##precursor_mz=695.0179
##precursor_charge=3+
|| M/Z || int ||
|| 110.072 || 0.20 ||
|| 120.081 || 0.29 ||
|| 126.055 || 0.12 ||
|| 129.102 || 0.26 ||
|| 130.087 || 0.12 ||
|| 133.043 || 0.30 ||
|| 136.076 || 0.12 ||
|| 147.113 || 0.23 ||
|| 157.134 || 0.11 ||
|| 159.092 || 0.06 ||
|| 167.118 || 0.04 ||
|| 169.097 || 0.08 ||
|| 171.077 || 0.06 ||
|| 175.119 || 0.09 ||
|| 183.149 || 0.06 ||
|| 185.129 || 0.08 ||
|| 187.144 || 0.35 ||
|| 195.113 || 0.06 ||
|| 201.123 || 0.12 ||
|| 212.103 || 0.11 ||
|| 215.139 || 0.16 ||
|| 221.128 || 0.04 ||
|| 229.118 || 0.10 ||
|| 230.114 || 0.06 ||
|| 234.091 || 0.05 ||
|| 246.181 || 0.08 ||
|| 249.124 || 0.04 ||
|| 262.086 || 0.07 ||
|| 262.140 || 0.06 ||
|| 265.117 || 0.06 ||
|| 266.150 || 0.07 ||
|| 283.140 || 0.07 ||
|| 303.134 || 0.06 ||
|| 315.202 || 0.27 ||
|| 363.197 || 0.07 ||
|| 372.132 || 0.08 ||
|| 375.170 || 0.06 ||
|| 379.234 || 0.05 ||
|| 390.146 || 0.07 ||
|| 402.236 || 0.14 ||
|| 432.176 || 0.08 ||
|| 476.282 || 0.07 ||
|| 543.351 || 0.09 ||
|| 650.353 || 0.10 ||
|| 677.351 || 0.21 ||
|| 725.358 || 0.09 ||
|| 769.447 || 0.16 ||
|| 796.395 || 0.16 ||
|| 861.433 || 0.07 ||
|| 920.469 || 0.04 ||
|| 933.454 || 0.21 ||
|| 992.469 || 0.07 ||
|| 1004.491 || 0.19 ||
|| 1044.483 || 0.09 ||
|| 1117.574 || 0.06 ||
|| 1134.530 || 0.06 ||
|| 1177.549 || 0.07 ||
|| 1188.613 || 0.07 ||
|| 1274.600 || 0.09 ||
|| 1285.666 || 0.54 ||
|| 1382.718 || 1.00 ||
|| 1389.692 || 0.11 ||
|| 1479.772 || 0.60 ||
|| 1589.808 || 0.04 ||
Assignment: TLC[Carbamidomethyl]TQPPPAIAHAFSQTSR, probability 0.99
PTMs: carbamidomethylation on C3
Molecular formula: C90H143N27O28S
Theoretical neutral mass: 2082.0317 Da
Precursor mass error: +0.1 ppm
Backbone bonds with an ion: 13 of 18
Protein match: Integrator complex subunit 7 (LOC118276279, A0A9R0EC36)
Observed mass: 2082.032 Da
Explained peaks: 110.072 -> Imm-H; 120.081 -> Imm-F; 133.043 -> Imm-C(cam); 157.134 -> internal AI-CO; 167.118 -> internal PP-CO; 169.097 -> internal PA; 175.119 -> y1; 185.129 -> internal AI; 187.144 -> a2; 195.113 -> internal PP; 212.103 -> internal TQ-H2O; 215.139 -> b2; 230.114 -> internal TQ; 234.091 -> internal C[Carbamidomethyl]T-CO; 262.086 -> internal C[Carbamidomethyl]T; 266.150 -> internal PPA; 363.197 -> y3; 372.132 -> internal C[Carbamidomethyl]TQ-H2O; 375.170 -> b3; 379.234 -> internal PPAI; 390.146 -> internal C[Carbamidomethyl]TQ; 725.358 -> y6; 796.395 -> y7; 933.454 -> y8; 1004.491 -> y9; 1117.574 -> y10; 1188.613 -> y11; 1285.666 -> y12; 1382.718 -> y13; 1479.772 -> y14; 1589.808 -> y15-H2O

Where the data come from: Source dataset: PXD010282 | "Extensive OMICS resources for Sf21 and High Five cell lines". Species in the dataset: Spodoptera frugiperda and Trichoplusia ni. Sample details: strain: Sf21; material: cells; extract: tryptic peptides, high pH reversed-phase prefractionated; method: MaxQuant Andromeda peak list, HCD FTMS. Proteins were digested with trypsin. Where isotope peaks gave a fragment's charge, it was converted to its singly charged m/z.